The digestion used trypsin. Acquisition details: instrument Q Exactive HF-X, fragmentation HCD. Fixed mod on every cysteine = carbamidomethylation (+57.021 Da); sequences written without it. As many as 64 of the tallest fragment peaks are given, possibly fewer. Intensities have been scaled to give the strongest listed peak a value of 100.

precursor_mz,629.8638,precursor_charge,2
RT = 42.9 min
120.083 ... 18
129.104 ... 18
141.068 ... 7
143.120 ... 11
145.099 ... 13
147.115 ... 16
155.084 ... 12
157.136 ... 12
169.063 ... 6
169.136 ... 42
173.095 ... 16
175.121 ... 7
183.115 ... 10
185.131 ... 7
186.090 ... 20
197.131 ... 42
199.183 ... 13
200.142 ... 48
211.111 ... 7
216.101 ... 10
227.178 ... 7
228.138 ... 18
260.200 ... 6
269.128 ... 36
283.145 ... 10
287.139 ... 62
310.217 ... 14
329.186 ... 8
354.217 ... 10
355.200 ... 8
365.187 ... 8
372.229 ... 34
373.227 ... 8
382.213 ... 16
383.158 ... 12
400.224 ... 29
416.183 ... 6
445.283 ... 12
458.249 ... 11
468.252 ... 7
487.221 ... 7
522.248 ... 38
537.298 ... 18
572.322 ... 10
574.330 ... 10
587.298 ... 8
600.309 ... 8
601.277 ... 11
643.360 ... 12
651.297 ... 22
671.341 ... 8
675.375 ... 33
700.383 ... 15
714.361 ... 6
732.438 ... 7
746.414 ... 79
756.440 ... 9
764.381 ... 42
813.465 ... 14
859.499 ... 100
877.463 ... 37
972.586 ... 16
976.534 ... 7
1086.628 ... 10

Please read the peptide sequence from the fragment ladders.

Since the precursor at m/z 629.8638 has charge 2+, its neutral mass is 1257.713 Da.

From a start of water plus a proton (19.018), the y ions read from the C-terminal end:
y1 147.115: +128.097 = K
y2 260.200: +113.085 = L/I
y4 445.283: +185.083 = a mass that would fit A + N, or G + Q
y5 574.330: +129.047 = E
y6 675.375: +101.045 = T
y7 746.414: +71.039 = A
y8 859.499: +113.085 = L/I
y9 972.586: +113.087 = L/I
y10 1086.628: +114.042 = N
The gap from the last y ion to the whole peptide (MH+) is 172.09, which corresponds to a mass that would fit A + T

b ions read from the N-terminal end; the starting point is a proton (1.007):
b2 173.095: +172.088 = a mass that would fit A + T
b3 287.139: +114.044 = N
b4 400.224: +113.085 = L/I

That gives [gap 172.088]NLLATE[gap 185.083]LK; these steps do not settle the rest. Mass does not tell L from I, so L stands for either.

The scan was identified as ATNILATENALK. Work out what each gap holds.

172.088 = AT (calculated 172.085)
185.083 = NA (calculated 185.080)
Calculated mass 1257.693 Da; observed 1257.713 Da.

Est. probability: 99%
Fragment annotation: y1 (147.115) | y2 (260.200) | y4 (445.283) | y5 (574.330) | y6 (675.375) | y7 (746.414) | y8 (859.499) | y9 (972.586) | y10 (1086.628) | b2 (173.095) | b3 (287.139) | b4 (400.224) | y1-H2O (129.104) | y6-H2O^2 (329.186) | b2-H2O (155.084) | b3-H2O (269.128) | b4-H2O (382.213) | a2 (145.099) | a4 (372.229) | int(LA-CO) (157.136) | int(LA) (185.131) | int(IL-CO) (199.183) | int(NI-CO) (200.142) | int(TN) (216.101) | int(IL) (227.178) | int(NI) (228.138) | int(ATEN) (416.183)
Likely interfering peptide: ANPVILEPMM[Oxidation]K, 2+, precursor 629.84. Ions: b2 (186.090) | b3 (283.145) | y4 (522.248) | y5 (651.297) | y6 (764.381) | y7 (877.463) | y8 (976.534)